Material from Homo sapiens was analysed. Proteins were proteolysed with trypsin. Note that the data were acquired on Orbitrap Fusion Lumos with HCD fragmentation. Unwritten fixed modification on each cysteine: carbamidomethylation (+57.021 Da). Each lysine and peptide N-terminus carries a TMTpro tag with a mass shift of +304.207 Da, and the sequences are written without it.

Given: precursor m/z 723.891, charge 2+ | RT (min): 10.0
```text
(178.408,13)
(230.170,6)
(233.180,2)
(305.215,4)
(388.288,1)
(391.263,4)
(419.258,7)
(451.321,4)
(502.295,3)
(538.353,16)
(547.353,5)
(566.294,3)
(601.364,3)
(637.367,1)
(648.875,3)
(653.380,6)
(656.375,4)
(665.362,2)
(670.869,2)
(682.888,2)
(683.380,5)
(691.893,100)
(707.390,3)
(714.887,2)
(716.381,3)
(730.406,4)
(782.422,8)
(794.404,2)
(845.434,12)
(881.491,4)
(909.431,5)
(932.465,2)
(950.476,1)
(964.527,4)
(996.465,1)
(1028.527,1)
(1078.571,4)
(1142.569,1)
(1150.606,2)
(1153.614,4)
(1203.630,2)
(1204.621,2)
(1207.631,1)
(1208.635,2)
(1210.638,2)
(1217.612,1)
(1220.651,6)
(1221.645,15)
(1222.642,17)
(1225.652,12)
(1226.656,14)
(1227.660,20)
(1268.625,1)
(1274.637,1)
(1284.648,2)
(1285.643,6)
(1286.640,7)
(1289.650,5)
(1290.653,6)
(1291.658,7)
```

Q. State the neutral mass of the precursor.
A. (m/z − 1.00728) × 2 = 1445.767 Da.

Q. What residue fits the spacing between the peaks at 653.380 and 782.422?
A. The match is glutamate (E): gap 129.042, residue mass 129.043.

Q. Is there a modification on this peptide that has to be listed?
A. Yes, it has oxidation on M2.

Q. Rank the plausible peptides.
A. NM[Oxidation]VEDSK
Conf.: firm

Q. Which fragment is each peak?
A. tag ion at 305.215, a1 at 391.263, b1 at 419.258, y1 at 451.321, b2-CH4SO at 502.295, y2 at 538.353, b2 at 566.294, b3-CH4SO at 601.364, a3 at 637.367, y3 at 653.380, b3 at 665.362, precursor-CH4SO^2 at 691.893, precursor-H2O^2 at 714.887, b4-CH4SO at 730.406, y4 at 782.422, b4 at 794.404, b5-CH4SO at 845.434, y5 at 881.491, b5 at 909.431, b6-CH4SO at 932.465, y6-CH4SO at 964.527, b6 at 996.465, y6 at 1028.527

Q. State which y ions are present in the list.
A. y1, y2, y3, y4, y5 and y6.